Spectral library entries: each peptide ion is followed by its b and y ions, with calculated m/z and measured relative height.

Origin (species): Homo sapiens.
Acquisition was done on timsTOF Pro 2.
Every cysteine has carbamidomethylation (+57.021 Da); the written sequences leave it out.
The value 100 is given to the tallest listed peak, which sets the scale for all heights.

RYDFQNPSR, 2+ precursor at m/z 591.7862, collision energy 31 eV
435.199 Th / 100 = b3
748.374 Th / 81 = y6
601.305 Th / 41 = y5
1026.464 Th / 39 = y8
359.204 Th / 30 = y3
863.401 Th / 19 = y7
710.326 Th / 18 = b5
582.267 Th / 14 = b4
824.369 Th / 12 = b6
1008.453 Th / 12 = b8

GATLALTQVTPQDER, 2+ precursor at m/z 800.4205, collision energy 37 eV
644.300 Th / 100 = y5
745.348 Th / 74 = y6
1073.522 Th / 66 = y9
414.235 Th / 45 = b5
304.162 Th / 34 = y2
756.425 Th / 34 = b8
419.188 Th / 31 = y3
1257.643 Th / 28 = y11
527.319 Th / 26 = b6
844.416 Th / 26 = y7
1186.606 Th / 24 = y10
855.493 Th / 23 = b9
628.366 Th / 21 = b7
230.114 Th / 20 = b3
343.198 Th / 18 = b4
956.541 Th / 16 = b10
972.474 Th / 14 = y8
547.247 Th / 4 = y4

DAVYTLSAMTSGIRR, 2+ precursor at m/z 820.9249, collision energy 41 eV
501.326 Th / 100 = y4
286.140 Th / 88 = b3
820.446 Th / 70 = y7
1192.647 Th / 58 = y11
750.367 Th / 57 = b7
550.251 Th / 52 = b5
978.515 Th / 49 = y9
689.405 Th / 47 = y6
588.358 Th / 46 = y5
1053.492 Th / 44 = b10
1091.599 Th / 35 = y10
891.483 Th / 32 = y8
1355.710 Th / 30 = y12
449.203 Th / 26 = b4
663.335 Th / 15 = b6
821.404 Th / 14 = b8
1466.731 Th / 12 = b14

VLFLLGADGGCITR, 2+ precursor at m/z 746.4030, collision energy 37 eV
906.410 Th / 100 = y9
360.228 Th / 72 = b3
663.324 Th / 57 = y6
1019.494 Th / 47 = y10
213.160 Th / 43 = b2
473.312 Th / 29 = b4
1132.578 Th / 28 = y11
849.388 Th / 27 = y8
1279.646 Th / 27 = y12
606.303 Th / 20 = y5
643.418 Th / 18 = b6
778.351 Th / 17 = y7
389.251 Th / 12 = y3
586.396 Th / 9 = b5
829.482 Th / 5 = b8
549.281 Th / 4 = y4
714.455 Th / 4 = b7

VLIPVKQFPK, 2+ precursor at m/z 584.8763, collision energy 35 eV
843.509 Th / 100 = y7
647.388 Th / 58 = y5
519.293 Th / 52 = y4
778.519 Th / 46 = b7
956.593 Th / 29 = y8
326.244 Th / 27 = b3
746.456 Th / 26 = y6
391.234 Th / 13 = y3

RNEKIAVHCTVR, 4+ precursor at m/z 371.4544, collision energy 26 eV
672.325 Th / 100 = y5
274.187 Th / 79 = y2
336.666 Th / 74 = y5++
712.410 Th / 70 = b6
400.194 Th / 53 = b3
535.266 Th / 46 = y4
321.190 Th / 44 = b5++
528.289 Th / 32 = b4

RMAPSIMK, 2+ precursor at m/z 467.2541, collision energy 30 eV
543.271 Th / 100 = b5
656.355 Th / 30 = b6
575.322 Th / 23 = y5
359.186 Th / 16 = b3
787.395 Th / 12 = b7